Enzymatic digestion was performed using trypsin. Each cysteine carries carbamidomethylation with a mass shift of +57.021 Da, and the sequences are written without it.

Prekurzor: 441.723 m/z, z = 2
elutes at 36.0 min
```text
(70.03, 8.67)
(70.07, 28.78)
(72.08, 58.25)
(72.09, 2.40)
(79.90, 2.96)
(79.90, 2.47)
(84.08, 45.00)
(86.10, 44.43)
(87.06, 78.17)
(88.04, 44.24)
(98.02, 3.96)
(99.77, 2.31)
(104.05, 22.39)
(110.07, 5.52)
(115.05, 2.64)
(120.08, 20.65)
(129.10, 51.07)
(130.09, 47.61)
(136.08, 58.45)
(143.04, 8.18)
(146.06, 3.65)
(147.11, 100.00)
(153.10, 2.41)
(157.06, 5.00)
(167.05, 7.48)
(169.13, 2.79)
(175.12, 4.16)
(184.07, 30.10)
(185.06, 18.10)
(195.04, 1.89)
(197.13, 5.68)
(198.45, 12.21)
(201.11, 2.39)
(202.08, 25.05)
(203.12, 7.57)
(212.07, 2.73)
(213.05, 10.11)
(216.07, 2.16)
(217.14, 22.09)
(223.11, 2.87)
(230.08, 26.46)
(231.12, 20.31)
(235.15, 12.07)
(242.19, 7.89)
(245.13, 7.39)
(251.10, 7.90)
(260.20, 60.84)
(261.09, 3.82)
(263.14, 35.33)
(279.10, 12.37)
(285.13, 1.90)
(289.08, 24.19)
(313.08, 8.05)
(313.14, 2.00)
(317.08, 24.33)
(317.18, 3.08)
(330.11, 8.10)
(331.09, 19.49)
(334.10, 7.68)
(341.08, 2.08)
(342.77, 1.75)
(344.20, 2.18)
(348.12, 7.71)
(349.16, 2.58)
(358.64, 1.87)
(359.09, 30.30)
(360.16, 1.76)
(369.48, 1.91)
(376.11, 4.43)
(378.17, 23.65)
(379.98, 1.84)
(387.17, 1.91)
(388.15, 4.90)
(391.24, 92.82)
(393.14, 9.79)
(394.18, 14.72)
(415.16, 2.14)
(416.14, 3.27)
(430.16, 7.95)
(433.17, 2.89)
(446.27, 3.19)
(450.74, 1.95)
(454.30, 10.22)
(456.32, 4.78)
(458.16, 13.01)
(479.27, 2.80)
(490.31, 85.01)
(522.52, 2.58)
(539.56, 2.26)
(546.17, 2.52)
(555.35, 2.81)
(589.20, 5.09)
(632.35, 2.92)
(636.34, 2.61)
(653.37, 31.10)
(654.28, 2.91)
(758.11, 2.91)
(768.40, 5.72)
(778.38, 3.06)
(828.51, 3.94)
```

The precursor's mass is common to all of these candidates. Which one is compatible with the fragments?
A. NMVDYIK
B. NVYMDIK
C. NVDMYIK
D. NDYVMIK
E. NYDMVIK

D - NDYVMIK. Matched b and y ions: 3 for A, 3 for B, 3 for C, 8 for D and 5 for E.

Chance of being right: 99%
Fragment matches: imm V (72.08), imm K-NH3 (84.08), imm L/I (86.10), a1 (87.06), imm D (88.04), imm M (104.05), y1-H2O (129.10), y1-NH3 (130.09), imm Y (136.08), y1 (147.11), a2 (202.08), VM-CO internal (203.12), b2-H2O (212.07), b2-NH3 (213.05), MI-CO internal (217.14), b2 (230.08), VM internal (231.12), YV-CO internal (235.15), y2-H2O (242.19), MI internal (245.13), DY-CO internal (251.10), y2 (260.20), YV internal (263.14), DY internal (279.10), VMI internal (344.20), b3-NH3 (376.11), DYV internal (378.17), y3 (391.24), b3 (393.14), YVM internal (394.18), y4 (490.31), y5-NH3 (636.34), y5 (653.37), y6 (768.40)